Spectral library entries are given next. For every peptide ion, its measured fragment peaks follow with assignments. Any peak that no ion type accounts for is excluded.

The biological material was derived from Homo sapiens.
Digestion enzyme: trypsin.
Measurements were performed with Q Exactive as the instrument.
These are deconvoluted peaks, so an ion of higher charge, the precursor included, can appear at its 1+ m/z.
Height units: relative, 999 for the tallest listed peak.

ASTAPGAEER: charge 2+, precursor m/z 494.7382
155.081;15 <internal-PG>
159.076;14 <b2>
175.119;36 <y1>
242.113;154 <b3-H2O>
260.122;18 <b3>
304.161;13 <y2>
313.150;40 <b4-H2O>
331.162;11 <b4>
365.179;11 <y7++>
504.242;13 <y4>
561.263;76 <y5>
658.315;999 <y6>
729.354;62 <y7>
812.391;65 <y8-H2O>
830.405;52 <y8>
How sure: very strong